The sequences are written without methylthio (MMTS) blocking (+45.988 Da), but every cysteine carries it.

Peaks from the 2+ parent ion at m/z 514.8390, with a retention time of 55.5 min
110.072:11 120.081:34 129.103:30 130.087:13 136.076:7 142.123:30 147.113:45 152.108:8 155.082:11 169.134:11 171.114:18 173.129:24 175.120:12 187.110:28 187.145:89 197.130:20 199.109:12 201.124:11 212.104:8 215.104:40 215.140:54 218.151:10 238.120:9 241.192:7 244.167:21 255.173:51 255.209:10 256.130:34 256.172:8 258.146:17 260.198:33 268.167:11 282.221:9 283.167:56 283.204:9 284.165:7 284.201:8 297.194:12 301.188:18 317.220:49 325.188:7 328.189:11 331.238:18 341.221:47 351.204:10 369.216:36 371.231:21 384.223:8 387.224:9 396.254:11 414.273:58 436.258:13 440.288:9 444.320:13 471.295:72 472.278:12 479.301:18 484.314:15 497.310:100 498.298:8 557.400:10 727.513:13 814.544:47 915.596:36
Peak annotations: y1 +K (147.11), y2 +A (218.15), y3 +L (331.24), y4 +I (444.32), y5 +L (557.40), y7 +GL (727.51), y8 +S (814.54), y9 +T (915.60), b2 +IT (215.14), b5 +SGL (472.28), y1-H2O (129.10), y1-NH3 (130.09), y2-NH3 (201.12), b2-H2O (197.13), b3-H2O (284.17), a2 (187.15), int(SGL) (258.15), int(SGLL) (371.23)
Best match: ITSGLLILAK 99%
Modified residues: none | Formula: C48H89N11O13 | Monoisotopic mass: 1027.6641 Da | Precursor error: -0.7 ppm | Intensity explained: 31% | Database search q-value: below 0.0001 | Order taken from the database: G4-L5

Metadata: The sample under study is from Saccharomyces cerevisiae. Experimental condition: material: mitochondria; method: Orbitrap Exploris 480, DDA positive mode. Digestion was done with trypsin.